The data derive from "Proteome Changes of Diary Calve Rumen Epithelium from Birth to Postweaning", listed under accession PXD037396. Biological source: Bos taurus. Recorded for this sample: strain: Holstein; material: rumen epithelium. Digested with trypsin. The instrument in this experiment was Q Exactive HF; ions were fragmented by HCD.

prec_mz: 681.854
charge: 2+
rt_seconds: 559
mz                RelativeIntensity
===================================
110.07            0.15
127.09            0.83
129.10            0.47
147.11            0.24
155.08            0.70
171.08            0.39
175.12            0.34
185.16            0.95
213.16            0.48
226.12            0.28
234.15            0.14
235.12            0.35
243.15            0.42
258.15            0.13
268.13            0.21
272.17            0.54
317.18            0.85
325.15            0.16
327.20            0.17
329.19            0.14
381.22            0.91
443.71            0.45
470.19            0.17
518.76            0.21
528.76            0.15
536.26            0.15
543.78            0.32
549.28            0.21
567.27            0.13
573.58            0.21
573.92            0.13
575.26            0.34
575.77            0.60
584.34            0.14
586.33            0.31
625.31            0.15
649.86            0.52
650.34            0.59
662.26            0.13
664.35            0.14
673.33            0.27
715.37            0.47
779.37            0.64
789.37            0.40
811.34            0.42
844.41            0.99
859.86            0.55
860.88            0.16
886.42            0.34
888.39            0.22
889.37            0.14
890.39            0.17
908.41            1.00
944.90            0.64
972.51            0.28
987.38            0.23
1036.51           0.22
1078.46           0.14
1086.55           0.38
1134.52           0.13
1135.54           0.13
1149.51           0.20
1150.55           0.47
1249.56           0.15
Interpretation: LVNKEETGVAM[+15.9949]R (firm, 99%)
Modifications: oxidation on M11; Explained intensity: 42%; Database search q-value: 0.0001; Protein: Protein-glutamine gamma-glutamyltransferase 2 (TGM2, P51176); Species: Bos taurus; Measured neutral mass: 1361.693 Da; Order not shown by the fragments: G8-M11
Annotated peaks: 175.12 is y1 | 549.28 is y5 | 650.34 is y6 | 779.37 is y7 | 908.41 is y8 | 1036.51 is y9 | 518.76 is y9^2 | 1150.55 is y10 | 575.77 is y10^2 | 625.31 is y11^2 | 213.16 is b2 | 327.20 is b3 | 584.34 is b5 | 586.33 is y6-CH4SO | 844.41 is y8-CH4SO | 890.39 is y8-H2O | 972.51 is y9-CH4SO | 1086.55 is y10-CH4SO | 543.78 is y10-CH4SO^2 | 567.27 is y10-NH3^2 | 185.16 is a2 | 649.86 is precursor-CH4SO^2 | 673.33 is precursor-NH3^2